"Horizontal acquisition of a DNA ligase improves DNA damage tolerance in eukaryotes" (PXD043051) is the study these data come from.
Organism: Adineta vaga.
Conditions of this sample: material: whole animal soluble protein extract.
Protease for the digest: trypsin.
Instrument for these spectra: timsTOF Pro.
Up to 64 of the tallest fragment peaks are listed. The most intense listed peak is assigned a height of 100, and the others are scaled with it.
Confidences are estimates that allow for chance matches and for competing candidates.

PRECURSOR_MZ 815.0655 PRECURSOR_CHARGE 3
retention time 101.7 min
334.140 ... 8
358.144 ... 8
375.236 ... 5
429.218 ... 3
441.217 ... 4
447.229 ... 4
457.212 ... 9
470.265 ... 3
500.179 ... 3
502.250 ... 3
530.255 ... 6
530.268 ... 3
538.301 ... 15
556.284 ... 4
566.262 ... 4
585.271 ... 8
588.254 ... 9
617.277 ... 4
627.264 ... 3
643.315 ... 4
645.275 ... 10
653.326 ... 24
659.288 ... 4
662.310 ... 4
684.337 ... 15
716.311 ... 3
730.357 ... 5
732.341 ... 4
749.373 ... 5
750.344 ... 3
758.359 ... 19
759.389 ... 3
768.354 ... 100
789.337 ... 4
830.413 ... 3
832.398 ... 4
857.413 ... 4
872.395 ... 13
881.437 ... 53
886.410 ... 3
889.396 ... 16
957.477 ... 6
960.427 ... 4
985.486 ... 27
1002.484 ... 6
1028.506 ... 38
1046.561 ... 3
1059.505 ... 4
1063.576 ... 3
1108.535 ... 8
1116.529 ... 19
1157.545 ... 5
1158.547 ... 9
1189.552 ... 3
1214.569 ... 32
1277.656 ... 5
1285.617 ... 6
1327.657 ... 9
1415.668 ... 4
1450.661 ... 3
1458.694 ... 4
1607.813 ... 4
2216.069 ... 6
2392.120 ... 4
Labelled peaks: 375.236 y_3 +TVR, 538.301 y_4 +Y, 653.326 y_5 +D, 768.354 y_6 +D, 881.437 y_7 +I, 441.217 y_7 2+, 1028.506 y_8 +F, 1157.545 y_9 +E, 1214.569 y_10 +G, 1327.657 y_11 +L, 1458.694 y_12 +M, 2216.069 y_19, 1108.535 y_19 2+, 585.271 b_6, 684.337 b_7 +V, 872.395 b_9 +MG, 985.486 b_10 +L, 1116.529 b_11 +M, 1415.668 b_14 +LGE, 750.344 y_6-H2O, 334.140 int. GEF, 358.144 int. PME, 457.212 int. VPME, 588.254 int. PMEVM, 645.275 int. PMEVMG
ID: AGVPMEVMGLMLGEFIDDYTVR
P(correct): 0.99
Modified residues: none | Monoisotopic mass: 2442.1633 Da | Mass error: +4.6 ppm | Share of listed intensity explained: 70% | Cleavages seen: 14 of 21 | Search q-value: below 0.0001 | Precursor neutral mass: 2442.175 Da | Stretches of unproven order: A1-V3, P4-E6, M8-G9, T20-R22